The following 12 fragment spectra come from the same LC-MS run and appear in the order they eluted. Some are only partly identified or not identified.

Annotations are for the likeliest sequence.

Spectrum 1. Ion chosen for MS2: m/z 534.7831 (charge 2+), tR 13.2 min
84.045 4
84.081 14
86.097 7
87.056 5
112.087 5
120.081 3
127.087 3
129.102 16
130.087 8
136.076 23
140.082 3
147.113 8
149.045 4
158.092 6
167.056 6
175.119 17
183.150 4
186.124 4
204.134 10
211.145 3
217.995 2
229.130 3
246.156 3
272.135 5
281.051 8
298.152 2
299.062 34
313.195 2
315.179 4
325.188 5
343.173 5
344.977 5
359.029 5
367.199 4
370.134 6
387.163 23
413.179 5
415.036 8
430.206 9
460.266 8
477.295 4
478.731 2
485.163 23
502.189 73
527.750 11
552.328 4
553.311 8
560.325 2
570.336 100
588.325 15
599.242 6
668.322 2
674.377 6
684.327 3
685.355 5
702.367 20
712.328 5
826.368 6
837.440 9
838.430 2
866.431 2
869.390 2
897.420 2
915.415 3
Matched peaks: [(84.045, "Imm-Q-NH3"), (84.081, "Imm-K-NH3"), (87.056, "Imm-N"), (112.087, "Imm-R-NH3"), (120.081, "Imm-F"), (129.102, "y1-H2O"), (130.087, "y1-NH3"), (136.076, "Imm-Y"), (147.113, "y1"), (186.124, "y2-H2O"), (204.134, "y2"), (313.195, "b2"), (343.173, "b5-NH3^2+"), (367.199, "y3"), (460.266, "b3"), (588.325, "b4"), (674.377, "a5"), (702.367, "b5")]
Possible sequences:
1. (cam)-RVFQNYGK	favoured

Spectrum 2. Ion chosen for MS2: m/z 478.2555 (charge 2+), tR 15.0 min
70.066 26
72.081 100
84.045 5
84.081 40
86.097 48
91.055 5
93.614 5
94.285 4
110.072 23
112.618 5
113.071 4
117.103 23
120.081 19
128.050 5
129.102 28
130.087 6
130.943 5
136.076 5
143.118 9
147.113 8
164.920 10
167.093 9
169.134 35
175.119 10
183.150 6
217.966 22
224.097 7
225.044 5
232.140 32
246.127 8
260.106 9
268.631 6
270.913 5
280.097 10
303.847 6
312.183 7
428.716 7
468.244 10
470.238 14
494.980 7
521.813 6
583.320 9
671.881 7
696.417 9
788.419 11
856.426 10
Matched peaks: [(72.081, "Imm-V"), (84.045, "Imm-E-H2O"), (84.081, "Imm-K-NH3"), (86.097, "Imm-L/I"), (110.072, "Imm-H"), (129.102, "y1-H2O"), (130.087, "y1-NH3"), (147.113, "y1"), (260.106, "b2"), (428.716, "y6^2+"), (470.238, "y3"), (583.320, "y4"), (696.417, "y5"), (856.426, "y6")]
Possible sequences:
1. VC(cam)LLH(cam)EK	favoured
2. VC(cam)LLHE(cam)K	outside chance
The fragments leave the site open.

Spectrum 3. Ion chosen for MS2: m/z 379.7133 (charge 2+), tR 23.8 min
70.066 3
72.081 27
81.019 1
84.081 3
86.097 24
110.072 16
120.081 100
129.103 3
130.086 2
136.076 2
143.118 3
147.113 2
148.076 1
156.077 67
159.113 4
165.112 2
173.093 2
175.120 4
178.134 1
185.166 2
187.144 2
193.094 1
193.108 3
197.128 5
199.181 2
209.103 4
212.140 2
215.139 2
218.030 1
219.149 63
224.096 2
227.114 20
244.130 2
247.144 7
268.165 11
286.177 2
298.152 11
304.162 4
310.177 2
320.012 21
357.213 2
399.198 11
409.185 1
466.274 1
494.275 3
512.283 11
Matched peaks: [(72.081, "Imm-V"), (86.097, "Imm-L/I"), (110.072, "Imm-H"), (120.081, "Imm-F"), (156.077, "y1"), (173.093, "int(TA)"), (187.144, "int(LT-CO)"), (197.128, "int(LT-H2O)"), (209.103, "y2-H2O"), (215.139, "int(LT)"), (219.149, "a2"), (227.114, "y2"), (244.130, "int(TAA)"), (247.144, "b2"), (268.165, "int(LTA-H2O)"), (286.177, "int(LTA)"), (298.152, "y3"), (357.213, "int(LTAA)"), (399.198, "y4"), (494.275, "y5-H2O"), (512.283, "y5")]
Possible sequences:
1. FVLTAAH	secure
Precursor mass error: -0.3 ppm | Termini: one end was not made by the enzyme | Order taken from the database: F1-V2

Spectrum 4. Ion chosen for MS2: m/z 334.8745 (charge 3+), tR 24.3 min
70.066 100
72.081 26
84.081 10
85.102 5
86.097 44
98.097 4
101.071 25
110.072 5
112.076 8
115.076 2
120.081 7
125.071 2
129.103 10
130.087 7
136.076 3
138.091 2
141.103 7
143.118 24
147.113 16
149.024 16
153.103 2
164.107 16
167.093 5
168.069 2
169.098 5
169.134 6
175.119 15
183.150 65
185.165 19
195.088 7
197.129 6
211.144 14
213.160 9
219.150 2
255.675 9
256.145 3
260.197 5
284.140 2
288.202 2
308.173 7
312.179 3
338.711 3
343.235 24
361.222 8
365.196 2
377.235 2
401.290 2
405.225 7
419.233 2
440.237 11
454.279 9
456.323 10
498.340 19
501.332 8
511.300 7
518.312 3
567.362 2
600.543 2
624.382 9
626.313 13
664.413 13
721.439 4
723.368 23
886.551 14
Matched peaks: [(70.066, "Imm-P"), (84.081, "Imm-K-NH3"), (86.097, "Imm-L/I"), (110.072, "Imm-H"), (129.103, "y1-H2O"), (130.087, "y1-NH3"), (141.103, "a2"), (147.113, "y1"), (169.098, "b2"), (260.197, "y2"), (361.222, "y6^2+"), (365.196, "int(LGH(cam))"), (454.279, "y3"), (511.300, "y4"), (624.382, "y5"), (721.439, "y6")]
Possible sequences:
1. APLPLGH(cam)IK	favoured

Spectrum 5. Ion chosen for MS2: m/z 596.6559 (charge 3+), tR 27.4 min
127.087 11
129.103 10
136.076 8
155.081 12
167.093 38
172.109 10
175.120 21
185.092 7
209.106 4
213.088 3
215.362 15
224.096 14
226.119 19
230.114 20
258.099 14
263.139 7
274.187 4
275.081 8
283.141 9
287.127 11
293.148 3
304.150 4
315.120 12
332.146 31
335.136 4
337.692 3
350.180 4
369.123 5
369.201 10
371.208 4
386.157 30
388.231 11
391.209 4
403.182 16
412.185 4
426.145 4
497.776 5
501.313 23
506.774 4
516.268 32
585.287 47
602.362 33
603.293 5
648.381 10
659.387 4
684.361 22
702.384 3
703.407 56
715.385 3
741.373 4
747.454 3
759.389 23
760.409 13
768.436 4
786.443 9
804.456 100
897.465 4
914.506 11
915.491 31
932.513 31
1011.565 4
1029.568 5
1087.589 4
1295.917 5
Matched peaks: [(127.087, "int(GP-CO)"), (155.081, "int(GP)"), (167.093, "a1"), (175.120, "y1"), (226.119, "int(PQ)"), (230.114, "int(QT)"), (274.187, "y2"), (283.141, "int(GPQ)"), (293.148, "b5-H2O^2+"), (304.150, "a2"), (332.146, "b2"), (371.208, "y3-NH3"), (388.231, "y3"), (403.182, "b3"), (501.313, "y4"), (506.774, "y9-NH3^2+"), (516.268, "b4"), (585.287, "b5-H2O"), (602.362, "y5"), (603.293, "b5"), (684.361, "b6-H2O"), (703.407, "y6"), (741.373, "b7-H2O"), (759.389, "b7"), (786.443, "y7-H2O"), (804.456, "y7"), (914.506, "y8-H2O"), (915.491, "y8-NH3"), (932.513, "y8"), (1011.565, "y9-H2O"), (1029.568, "y9")]
Possible sequences:
1. (cam)-HHALSVGPQTTTLNVR	uncertain
2. HH(cam)ALSVGPQTTTLNVR	outside chance
3. H(cam)HALSVGPQTTTLNVR	outside chance
The fragments leave the site open.

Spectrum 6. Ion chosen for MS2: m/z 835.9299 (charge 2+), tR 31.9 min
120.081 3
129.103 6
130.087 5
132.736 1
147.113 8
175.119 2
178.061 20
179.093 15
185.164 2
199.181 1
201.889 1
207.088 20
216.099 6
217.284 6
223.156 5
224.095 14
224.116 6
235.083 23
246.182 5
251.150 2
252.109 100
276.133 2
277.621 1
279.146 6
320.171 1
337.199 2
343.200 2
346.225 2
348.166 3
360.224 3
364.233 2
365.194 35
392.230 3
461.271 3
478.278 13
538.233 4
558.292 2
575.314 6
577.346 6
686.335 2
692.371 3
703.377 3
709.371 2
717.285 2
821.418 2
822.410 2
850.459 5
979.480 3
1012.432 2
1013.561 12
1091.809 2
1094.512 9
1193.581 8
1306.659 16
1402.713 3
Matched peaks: [(120.081, "Imm-F"), (129.103, "y1-H2O"), (130.087, "y1-NH3"), (147.113, "y1"), (216.099, "int(NT)"), (223.156, "int(HI-CO)"), (224.116, "a2"), (246.182, "y2"), (251.150, "int(HI)"), (252.109, "b2"), (276.133, "int(FQ)"), (337.199, "a3"), (343.200, "y3-NH3"), (360.224, "y3"), (364.233, "int(HIL)"), (365.194, "b3"), (461.271, "y4"), (478.278, "b4"), (558.292, "y5-NH3"), (575.314, "y5"), (577.346, "b5"), (692.371, "b6"), (703.377, "y6"), (821.418, "b7"), (979.480, "y8"), (1094.512, "y9"), (1193.581, "y10"), (1306.659, "y11"), (1402.713, "y12-NH3")]
Possible sequences:
1. (cam)-GHILVDEFQNTNVK	favoured
2. GH(cam)ILVDEFQNTNVK	outside chance
The fragments leave the site open.

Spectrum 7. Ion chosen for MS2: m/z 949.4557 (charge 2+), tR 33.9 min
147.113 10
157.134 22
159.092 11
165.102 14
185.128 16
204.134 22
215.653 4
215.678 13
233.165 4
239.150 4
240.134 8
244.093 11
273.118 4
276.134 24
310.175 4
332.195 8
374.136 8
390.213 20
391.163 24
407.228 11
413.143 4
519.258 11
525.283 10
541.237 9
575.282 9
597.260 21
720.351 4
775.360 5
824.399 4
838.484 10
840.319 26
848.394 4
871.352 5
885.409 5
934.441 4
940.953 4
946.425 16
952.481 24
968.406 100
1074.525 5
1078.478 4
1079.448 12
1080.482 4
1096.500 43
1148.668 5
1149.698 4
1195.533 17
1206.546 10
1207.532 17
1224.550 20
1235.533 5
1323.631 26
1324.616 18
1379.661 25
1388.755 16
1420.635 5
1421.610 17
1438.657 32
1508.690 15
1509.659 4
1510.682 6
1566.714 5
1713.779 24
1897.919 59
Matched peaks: nothing assigned
Possible sequences: no reliable match

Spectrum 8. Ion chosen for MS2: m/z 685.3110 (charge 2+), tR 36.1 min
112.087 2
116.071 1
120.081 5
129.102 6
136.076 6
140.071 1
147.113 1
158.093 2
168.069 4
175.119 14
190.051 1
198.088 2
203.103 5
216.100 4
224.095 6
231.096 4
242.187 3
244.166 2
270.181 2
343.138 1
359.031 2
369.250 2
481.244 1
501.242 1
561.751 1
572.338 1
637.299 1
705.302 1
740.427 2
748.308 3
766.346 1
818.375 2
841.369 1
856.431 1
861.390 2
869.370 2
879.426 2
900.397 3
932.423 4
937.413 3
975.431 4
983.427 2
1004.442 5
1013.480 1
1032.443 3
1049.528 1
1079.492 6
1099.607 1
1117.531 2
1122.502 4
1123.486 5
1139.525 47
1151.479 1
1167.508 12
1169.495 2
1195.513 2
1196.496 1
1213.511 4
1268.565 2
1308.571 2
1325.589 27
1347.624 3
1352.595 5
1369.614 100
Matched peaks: [(112.087, "Imm-R-NH3"), (120.081, "Imm-F"), (136.076, "Imm-Y"), (158.093, "y1-NH3"), (175.119, "y1"), (501.242, "y3"), (856.431, "y6"), (869.370, "b7"), (1004.442, "a8"), (1032.443, "b8"), (1117.531, "y8"), (1167.508, "a9"), (1195.513, "b9"), (1268.565, "y9"), (1369.614, "precursor")]
Possible sequences:
1. TEFNLNQYYR, carrying a sodium ion in place of a proton (+21.982 Da) at an undetermined site	uncertain

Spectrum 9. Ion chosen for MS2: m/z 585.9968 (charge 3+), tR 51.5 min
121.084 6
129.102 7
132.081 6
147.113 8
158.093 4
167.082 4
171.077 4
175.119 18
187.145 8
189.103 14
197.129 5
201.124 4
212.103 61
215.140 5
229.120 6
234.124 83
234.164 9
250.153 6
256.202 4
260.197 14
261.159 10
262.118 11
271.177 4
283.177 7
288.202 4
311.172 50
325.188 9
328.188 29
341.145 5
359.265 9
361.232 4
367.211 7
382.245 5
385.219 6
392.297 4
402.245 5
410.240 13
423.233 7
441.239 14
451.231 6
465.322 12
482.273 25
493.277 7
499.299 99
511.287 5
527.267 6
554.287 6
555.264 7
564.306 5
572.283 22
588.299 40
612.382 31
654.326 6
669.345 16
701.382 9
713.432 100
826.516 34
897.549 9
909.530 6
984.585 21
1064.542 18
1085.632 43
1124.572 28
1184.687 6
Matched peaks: [(158.093, "y1-NH3"), (175.119, "y1"), (187.145, "int(IT-CO)"), (197.129, "int(IT-H2O)"), (201.124, "int(VT)"), (212.103, "int(PN)"), (215.140, "int(IT)"), (234.124, "a2"), (250.153, "y4^2+"), (262.118, "b2"), (271.177, "y2-NH3"), (288.202, "y2"), (311.172, "int(PNV)"), (325.188, "int(LPN)"), (385.219, "y3-NH3"), (402.245, "y3"), (410.240, "int(PNVV)"), (482.273, "y4-NH3"), (499.299, "y4"), (511.287, "int(PNVVT)"), (572.283, "b5"), (612.382, "y5"), (654.326, "b6-NH3"), (713.432, "y6"), (826.516, "y7"), (897.549, "y8"), (984.585, "y9"), (1085.632, "y10"), (1184.687, "y11")]
Possible sequences:
1. (cam)-GFPNVVTSAITLPNIR	uncertain

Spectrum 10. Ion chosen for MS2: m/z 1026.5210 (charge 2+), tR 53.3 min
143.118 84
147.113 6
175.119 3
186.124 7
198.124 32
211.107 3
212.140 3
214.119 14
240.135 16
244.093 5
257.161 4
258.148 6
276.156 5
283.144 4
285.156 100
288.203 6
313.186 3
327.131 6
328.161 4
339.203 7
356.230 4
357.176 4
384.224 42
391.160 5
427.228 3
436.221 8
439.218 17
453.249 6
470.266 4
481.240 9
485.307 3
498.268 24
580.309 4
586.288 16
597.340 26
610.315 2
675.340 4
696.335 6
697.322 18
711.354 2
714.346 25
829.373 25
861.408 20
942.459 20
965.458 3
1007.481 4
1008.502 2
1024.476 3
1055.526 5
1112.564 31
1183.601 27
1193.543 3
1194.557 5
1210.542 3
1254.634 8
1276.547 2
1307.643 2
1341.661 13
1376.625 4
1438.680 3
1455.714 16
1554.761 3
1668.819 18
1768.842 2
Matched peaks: [(143.118, "a1"), (147.113, "y1"), (186.124, "int(NV-CO)"), (214.119, "int(NV)"), (244.093, "int(DQ)"), (257.161, "a2"), (258.148, "y2-H2O"), (276.156, "y2"), (285.156, "b2"), (313.186, "int(VNV)"), (328.161, "int(NVN)"), (356.230, "a3"), (357.176, "int(LDQ)"), (384.224, "b3"), (391.160, "int(DQF)"), (427.228, "int(NVNV)"), (439.218, "y3"), (481.240, "b4-NH3"), (498.268, "b4"), (580.309, "b5-NH3"), (586.288, "y4"), (597.340, "b5"), (696.335, "y5-H2O"), (697.322, "y5-NH3"), (714.346, "y5"), (829.373, "y6"), (942.459, "y7"), (1112.564, "y9"), (1183.601, "y10"), (1254.634, "y11"), (1341.661, "y12"), (1438.680, "y13-NH3"), (1455.714, "y13"), (1668.819, "y15")]
Possible sequences:
1. (cam)-INVNVNSAAGLLDQFYEK	favoured

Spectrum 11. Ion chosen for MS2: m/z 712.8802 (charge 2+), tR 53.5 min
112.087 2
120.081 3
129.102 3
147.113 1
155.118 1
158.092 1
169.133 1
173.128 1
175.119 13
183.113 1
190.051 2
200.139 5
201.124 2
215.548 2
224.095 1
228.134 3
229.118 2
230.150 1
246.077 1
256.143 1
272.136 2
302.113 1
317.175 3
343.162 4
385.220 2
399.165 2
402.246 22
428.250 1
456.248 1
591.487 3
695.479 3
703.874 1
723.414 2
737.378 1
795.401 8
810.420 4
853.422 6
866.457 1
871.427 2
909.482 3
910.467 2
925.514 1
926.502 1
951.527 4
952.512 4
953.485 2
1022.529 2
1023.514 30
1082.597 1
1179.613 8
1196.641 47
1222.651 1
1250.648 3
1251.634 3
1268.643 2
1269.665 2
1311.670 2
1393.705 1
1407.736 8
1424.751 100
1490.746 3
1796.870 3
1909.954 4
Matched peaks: [(112.087, "Imm-R-NH3"), (120.081, "Imm-F"), (158.092, "y1-NH3"), (175.119, "y1"), (200.139, "int(NL-CO)"), (201.124, "a2"), (228.134, "int(NL)"), (229.118, "b2"), (272.136, "y2-NH3"), (343.162, "b3"), (385.220, "y3-NH3"), (402.246, "y3"), (428.250, "a4"), (456.248, "b4"), (703.874, "precursor-H2O^2+"), (853.422, "y7-NH3"), (1023.514, "b9"), (1082.597, "y9"), (1179.613, "y10-NH3"), (1196.641, "y10"), (1222.651, "a11"), (1250.648, "b11"), (1311.670, "y11"), (1424.751, "precursor")]
Possible sequences:
1. LDNLVAIFDINR plus a sodium ion in place of a proton (+21.982 Da), site not determined	probable

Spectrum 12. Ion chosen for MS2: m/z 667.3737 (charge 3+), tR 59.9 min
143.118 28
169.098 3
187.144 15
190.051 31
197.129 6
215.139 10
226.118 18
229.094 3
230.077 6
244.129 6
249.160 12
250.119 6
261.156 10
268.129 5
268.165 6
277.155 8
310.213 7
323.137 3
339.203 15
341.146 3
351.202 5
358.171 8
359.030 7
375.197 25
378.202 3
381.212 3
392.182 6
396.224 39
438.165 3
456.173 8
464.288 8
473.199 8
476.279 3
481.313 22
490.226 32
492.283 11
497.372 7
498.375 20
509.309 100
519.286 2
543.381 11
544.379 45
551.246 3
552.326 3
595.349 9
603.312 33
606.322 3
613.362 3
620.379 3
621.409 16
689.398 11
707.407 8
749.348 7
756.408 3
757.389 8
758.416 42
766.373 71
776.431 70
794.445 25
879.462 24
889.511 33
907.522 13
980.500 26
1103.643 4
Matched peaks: [(143.118, "a1"), (169.098, "int(PA)"), (187.144, "int(LT-CO)"), (197.129, "int(LT-H2O)"), (215.139, "int(LT)"), (226.118, "int(PAG)"), (229.094, "int(NN)"), (230.077, "int(DN)"), (244.129, "y2-NH3"), (249.160, "int(LY-CO)"), (261.156, "y2"), (268.165, "b2"), (277.155, "int(LY)"), (339.203, "b3"), (358.171, "y3-NH3"), (375.197, "y3"), (378.202, "int(TLY)"), (392.182, "int(YLD)"), (396.224, "b4"), (473.199, "y4-NH3"), (481.313, "a5"), (490.226, "y4"), (509.309, "b5"), (603.312, "y5"), (689.398, "b7-H2O"), (707.407, "b7"), (749.348, "y6-NH3"), (766.373, "y6"), (776.431, "b8-H2O"), (794.445, "b8"), (879.462, "y7"), (889.511, "b9-H2O"), (907.522, "b9"), (980.500, "y8"), (1103.643, "b11-H2O")]
Possible sequences:
1. (cam)-LPAGLPTSLLTLYLDNNK	favoured

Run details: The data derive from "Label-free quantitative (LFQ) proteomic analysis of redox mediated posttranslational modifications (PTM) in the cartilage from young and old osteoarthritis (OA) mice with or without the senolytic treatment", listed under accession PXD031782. The specimen is from Mus musculus. The study asks whether intra-articular senolytic treatment (UBX0101, a p53/MDM2 interaction inhibitor) changes oxidative post-translational modifications (advanced glycation and lipoxidation end products) and protein abundance in knee joint cartilage of young and aged mice with surgically induced osteoarthritis. Young (10 week) and aged (19 month) male mice received anterior cruciate ligament transection and then vehicle or UBX0101 injections, and cartilage proteins were analysed by label-free proteomics. Experimental condition: strain: C57BL/6; material: knee joint cartilage; health: osteoarthritis (anterior cruciate ligament transection). The proteins underwent trypsin digestion. Instrument of acquisition: Q Exactive HF.